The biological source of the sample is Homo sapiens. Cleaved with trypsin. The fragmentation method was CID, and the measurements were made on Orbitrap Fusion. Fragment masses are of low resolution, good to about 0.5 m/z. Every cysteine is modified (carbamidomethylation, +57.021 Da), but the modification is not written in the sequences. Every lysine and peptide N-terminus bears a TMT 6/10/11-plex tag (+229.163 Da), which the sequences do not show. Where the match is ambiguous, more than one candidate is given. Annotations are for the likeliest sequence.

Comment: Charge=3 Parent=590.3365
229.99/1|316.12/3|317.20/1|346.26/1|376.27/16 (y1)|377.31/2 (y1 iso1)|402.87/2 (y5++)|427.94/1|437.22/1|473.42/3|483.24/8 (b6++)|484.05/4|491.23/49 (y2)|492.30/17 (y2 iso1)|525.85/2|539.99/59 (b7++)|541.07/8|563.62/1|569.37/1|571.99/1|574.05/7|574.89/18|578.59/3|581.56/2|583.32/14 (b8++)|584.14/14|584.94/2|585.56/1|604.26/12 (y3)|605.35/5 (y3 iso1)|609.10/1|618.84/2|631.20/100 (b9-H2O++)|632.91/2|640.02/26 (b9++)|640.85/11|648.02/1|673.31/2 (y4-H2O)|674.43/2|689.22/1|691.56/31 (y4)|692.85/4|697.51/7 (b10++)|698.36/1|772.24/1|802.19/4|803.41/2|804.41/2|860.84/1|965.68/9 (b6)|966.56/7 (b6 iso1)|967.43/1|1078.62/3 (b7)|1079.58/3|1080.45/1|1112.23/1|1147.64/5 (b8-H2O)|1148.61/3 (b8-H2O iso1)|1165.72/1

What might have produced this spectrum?
VVCVDYISLDK
Match probability: 0.99

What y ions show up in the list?
y1, y2, y3, y4 and y5.

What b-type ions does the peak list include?
b6, b7, b8, b9 and b10.